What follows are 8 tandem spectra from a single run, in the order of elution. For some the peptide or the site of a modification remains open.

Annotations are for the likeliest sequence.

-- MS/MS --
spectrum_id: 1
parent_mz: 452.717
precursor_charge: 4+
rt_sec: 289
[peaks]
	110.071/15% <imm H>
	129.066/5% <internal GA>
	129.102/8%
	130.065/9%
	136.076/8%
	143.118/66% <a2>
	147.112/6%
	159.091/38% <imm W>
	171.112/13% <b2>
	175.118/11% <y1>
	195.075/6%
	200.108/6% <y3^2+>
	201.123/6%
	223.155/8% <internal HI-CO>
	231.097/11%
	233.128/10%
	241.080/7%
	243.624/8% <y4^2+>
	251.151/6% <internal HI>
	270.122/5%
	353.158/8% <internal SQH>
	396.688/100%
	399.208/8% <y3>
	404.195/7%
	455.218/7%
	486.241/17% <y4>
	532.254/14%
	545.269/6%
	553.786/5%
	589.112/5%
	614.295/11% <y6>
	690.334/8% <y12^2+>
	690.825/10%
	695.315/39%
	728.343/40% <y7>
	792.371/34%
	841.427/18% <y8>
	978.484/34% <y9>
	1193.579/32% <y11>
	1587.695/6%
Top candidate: VAEEWSQHINGASHSR, probability 99%
PTMs: none
Backbone bonds with an ion: 10 of 15
Observed mass: 1806.839 Da
Residues the ladder does not order: V1-A2, S6-Q7, G11-A12, H14-S15

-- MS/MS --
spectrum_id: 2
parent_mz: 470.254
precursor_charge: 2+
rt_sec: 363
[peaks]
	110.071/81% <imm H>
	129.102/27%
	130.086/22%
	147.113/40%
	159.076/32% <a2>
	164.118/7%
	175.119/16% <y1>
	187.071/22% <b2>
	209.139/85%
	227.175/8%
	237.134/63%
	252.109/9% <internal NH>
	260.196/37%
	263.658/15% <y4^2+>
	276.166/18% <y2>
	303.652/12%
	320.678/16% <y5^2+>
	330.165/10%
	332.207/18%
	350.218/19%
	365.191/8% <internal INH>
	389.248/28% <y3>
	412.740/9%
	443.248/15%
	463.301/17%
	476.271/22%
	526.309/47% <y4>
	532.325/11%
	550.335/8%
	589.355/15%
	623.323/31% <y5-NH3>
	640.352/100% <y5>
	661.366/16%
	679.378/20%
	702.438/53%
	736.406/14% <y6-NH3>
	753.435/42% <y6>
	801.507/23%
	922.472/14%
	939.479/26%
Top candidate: EGINHLTR, probability 50%; EGNIHLTR, probability 25%
Observed mass: 938.493 Da
Likely co-fragmented peptide: HVILSEIK/2 at m/z 469.79, with y1 147.113, b2 237.134, y2 260.196, b3 350.218, b4 463.301, y4 476.271, b5 550.335, y5 589.355, b6 679.378, y6 702.438, y7 801.507

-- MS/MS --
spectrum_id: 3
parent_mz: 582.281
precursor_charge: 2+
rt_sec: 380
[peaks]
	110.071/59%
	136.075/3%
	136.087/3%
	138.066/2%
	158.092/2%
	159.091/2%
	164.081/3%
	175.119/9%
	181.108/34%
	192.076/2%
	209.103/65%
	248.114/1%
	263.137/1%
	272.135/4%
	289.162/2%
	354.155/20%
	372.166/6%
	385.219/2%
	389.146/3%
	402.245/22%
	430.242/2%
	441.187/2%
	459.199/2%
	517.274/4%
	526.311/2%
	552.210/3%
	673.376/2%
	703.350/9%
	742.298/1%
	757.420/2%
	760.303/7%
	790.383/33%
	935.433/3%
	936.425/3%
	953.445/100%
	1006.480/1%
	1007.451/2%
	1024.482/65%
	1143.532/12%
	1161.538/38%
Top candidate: not identified
Observed mass: 1162.547 Da

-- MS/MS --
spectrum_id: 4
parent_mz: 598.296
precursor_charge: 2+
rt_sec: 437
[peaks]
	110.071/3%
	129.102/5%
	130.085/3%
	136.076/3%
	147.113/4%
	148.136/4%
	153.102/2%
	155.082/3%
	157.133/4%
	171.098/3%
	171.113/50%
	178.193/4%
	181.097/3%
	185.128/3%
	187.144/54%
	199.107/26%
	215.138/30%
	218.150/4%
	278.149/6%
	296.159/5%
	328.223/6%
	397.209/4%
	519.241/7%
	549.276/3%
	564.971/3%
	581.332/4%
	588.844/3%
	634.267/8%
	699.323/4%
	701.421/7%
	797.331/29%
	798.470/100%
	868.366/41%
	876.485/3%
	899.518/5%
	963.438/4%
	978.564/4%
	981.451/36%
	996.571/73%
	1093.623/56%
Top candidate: none found
Observed mass: 1194.577 Da
Several fragments fit a peptide of similar m/z: TPPTPPSSIVAK/2 at m/z 597.84, with y1 147.113, b2 199.107, y2 218.150, b3 296.159, b4 397.209, y7 701.421, y8 798.470, y9 899.518, y10 996.571, y11 1093.623

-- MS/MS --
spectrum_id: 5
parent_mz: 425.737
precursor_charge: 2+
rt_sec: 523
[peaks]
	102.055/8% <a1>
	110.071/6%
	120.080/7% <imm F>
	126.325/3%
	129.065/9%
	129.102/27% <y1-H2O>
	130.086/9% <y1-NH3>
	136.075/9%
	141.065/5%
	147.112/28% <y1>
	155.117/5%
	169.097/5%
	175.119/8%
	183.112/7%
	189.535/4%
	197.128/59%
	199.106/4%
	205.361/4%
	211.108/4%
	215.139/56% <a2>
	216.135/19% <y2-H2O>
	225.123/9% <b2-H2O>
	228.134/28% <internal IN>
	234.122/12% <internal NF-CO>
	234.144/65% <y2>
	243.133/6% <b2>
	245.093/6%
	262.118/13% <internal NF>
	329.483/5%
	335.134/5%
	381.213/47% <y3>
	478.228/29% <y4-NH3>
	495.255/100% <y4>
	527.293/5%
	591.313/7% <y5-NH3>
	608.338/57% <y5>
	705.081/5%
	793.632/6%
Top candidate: ELINFSK, probability 90%
PTMs: none
Backbone bonds with an ion: 5 of 6
Observed mass: 849.459 Da
Residues the ladder does not order: E1-L2

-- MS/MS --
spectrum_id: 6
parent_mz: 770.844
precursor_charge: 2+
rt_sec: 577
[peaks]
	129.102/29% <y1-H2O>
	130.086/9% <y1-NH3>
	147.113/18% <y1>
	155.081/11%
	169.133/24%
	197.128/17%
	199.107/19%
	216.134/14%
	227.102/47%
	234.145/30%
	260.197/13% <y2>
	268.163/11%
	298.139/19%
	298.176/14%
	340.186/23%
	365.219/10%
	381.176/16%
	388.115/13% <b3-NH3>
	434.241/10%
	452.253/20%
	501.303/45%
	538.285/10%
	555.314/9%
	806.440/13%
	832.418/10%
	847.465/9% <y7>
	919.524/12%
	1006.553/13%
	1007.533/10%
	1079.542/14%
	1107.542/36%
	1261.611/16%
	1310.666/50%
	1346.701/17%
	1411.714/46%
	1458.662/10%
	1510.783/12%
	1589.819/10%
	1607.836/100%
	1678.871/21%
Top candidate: QEM[+15.9949]EC[+57.0215]C[+57.0215]LNSILK, probability 90%
PTMs: oxidation on M3, carbamidomethylation on C5 and carbamidomethylation on C6
Backbone bonds with an ion: 3 of 11
Observed mass: 1539.673 Da
Residues the ladder does not order: Q1-C5, C6-I10

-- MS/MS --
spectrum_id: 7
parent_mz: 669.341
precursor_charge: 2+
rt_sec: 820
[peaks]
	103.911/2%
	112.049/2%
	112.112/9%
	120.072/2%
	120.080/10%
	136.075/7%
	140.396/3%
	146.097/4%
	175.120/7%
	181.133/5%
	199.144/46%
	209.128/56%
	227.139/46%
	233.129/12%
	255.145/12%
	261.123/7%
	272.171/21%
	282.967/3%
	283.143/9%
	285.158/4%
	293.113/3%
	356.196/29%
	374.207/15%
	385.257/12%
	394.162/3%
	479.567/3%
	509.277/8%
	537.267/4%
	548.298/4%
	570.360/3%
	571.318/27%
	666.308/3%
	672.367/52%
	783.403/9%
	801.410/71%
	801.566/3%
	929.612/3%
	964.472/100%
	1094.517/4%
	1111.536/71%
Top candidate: unassigned
Observed mass: 1336.667 Da

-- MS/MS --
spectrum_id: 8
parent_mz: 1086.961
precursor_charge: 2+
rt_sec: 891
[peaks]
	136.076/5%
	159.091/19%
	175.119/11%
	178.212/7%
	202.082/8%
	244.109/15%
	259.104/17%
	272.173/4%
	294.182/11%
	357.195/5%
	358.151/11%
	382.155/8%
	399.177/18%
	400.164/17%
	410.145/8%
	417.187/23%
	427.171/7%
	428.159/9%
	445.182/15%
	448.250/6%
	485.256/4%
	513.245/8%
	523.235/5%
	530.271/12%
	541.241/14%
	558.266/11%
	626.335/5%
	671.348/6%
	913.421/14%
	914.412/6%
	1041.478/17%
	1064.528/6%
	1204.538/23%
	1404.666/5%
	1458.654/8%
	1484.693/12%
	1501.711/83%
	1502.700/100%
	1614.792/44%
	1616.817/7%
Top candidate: none found
Observed mass: 2171.907 Da
Several fragments fit a peptide of similar m/z: SNGWILPTVYQGMYNATTR/2 at m/z 1086.53, with y1 175.119, b2 202.082, b3 259.104, b4 445.182, y4 448.250, b5 558.266, b6 671.348, y8 913.421, y9 1041.478, y10 1204.538, y12 1404.666, y13 1501.711, y14 1614.792

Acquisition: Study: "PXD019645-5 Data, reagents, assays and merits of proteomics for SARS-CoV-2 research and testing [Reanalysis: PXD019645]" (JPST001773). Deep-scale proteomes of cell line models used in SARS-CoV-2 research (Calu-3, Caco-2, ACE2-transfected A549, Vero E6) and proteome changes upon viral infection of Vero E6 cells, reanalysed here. The peptides result from digestion with trypsin. Mass spectrometer: Orbitrap Fusion Lumos.